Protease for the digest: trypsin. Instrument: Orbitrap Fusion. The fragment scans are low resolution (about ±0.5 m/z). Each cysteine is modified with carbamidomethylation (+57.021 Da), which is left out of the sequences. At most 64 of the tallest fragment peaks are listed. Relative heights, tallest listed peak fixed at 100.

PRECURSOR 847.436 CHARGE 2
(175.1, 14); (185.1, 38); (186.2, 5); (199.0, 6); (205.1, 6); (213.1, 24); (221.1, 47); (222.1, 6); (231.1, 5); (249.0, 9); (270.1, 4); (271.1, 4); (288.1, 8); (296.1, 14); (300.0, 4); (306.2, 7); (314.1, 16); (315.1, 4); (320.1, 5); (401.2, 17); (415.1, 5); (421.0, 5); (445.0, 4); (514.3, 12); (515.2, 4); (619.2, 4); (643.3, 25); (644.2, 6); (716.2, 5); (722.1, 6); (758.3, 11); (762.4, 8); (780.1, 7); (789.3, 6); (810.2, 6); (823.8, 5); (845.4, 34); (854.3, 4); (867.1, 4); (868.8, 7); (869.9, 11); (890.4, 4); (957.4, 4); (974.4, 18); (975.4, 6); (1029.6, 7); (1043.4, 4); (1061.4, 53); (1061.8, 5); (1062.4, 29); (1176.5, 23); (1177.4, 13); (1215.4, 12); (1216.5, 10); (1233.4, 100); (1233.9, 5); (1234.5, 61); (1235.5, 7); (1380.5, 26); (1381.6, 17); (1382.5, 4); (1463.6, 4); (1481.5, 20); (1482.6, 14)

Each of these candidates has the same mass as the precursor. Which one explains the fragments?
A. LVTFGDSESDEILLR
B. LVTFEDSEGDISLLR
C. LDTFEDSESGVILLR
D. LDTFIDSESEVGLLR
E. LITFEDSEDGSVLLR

Choice A (LVTFGDSESDEILLR). Ion matches (b and y): 15 for A, 9 for B, 4 for C, 3 for D and 6 for E.

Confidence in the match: high
Peak assignments: 175.1 (y1), 288.1 (y2), 401.2 (y3), 514.3 (y4), 643.3 (y5), 758.3 (y6), 845.4 (y7), 974.4 (y8), 1061.4 (y9), 1176.5 (y10), 1233.4 (y11), 1380.5 (y12), 1481.5 (y13), 213.1 (b2), 314.1 (b3), 270.1 (y2-H2O), 957.4 (y8-NH3), 1043.4 (y9-H2O), 1215.4 (y11-H2O), 1463.6 (y13-H2O), 296.1 (b3-H2O), 185.1 (a2), 515.2 (y4 isotope), 644.2 (y5 isotope), 975.4 (y8 isotope), 1177.4 (y10 isotope), 1381.6 (y12 isotope), 1482.6 (y13 isotope)